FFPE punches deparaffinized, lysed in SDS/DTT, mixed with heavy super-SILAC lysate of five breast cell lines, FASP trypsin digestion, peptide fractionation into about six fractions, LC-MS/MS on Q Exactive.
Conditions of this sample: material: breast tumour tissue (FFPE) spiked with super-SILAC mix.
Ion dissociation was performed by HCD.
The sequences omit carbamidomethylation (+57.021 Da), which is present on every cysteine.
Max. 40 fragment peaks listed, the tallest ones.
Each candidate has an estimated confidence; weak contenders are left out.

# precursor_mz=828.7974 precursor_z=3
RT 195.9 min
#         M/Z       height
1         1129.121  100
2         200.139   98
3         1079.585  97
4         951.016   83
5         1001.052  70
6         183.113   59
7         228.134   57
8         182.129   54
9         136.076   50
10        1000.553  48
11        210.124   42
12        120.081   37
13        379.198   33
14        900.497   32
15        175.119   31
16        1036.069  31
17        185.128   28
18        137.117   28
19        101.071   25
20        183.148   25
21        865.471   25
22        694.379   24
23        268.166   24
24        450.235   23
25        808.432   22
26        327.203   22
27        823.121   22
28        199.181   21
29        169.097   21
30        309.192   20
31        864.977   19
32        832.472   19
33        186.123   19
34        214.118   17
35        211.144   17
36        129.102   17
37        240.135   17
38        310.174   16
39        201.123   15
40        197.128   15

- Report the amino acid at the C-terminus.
  Arginine (R)

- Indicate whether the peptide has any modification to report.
  Modifications to report: none.

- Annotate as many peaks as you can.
  y1 at 175.119; y7 at 832.472; y12²⁺ at 694.379; y14²⁺ at 808.432; y15²⁺ at 864.977; y16²⁺ at 900.497; y17²⁺ at 951.016; y18²⁺ at 1000.553; y19²⁺ at 1036.069; y20²⁺ at 1079.585; y21²⁺ at 1129.121; b2 at 228.134; b3 at 327.203; b2-H2O at 210.124; b3-H2O at 309.192; b3-NH3 at 310.174; a1 at 101.071; a2 at 200.139; precursor-NH3³⁺ at 823.121; int. VT-H2O at 183.113; int. PL-CO at 183.148; int. AL at 185.128; int. VT at 201.123; int. PL at 211.144; F immonium at 120.081; y15²⁺+i at 865.471; y18²⁺+i at 1001.052

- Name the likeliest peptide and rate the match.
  {"QVVSAVTALVEAAERQPLQATFR": "very strong, 99%"}

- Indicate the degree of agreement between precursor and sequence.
  Calc. m/z 828.7905, error +8.3 ppm.